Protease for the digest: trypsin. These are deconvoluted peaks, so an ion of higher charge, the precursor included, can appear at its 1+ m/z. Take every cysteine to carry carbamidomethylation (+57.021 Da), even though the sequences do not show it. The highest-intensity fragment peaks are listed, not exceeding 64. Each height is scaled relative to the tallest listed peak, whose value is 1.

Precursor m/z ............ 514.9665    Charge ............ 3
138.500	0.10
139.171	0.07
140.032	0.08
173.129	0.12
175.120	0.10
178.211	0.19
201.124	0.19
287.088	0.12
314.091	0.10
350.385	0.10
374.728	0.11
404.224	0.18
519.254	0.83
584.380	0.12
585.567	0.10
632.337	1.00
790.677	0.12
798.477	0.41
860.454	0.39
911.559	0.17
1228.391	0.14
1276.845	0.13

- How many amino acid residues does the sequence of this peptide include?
  Number of residues: 14.

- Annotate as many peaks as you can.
  175.120: y1 | 404.224: y3 | 519.254: y4 | 632.337: y5 | 860.454: y7 | 584.380: b6 | 798.477: b8 | 911.559: b9

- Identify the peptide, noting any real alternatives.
  GKLVSVVDIIDQTR
ID confidence: 99%

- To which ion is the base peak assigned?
  m/z 632.337 is due to y5, that is, the last 5 residues (IDQTR), charge 1+.

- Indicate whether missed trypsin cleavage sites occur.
  1, after K2.

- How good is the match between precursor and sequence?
  By calculation the m/z is 514.9665, which means an error of 0.0 ppm.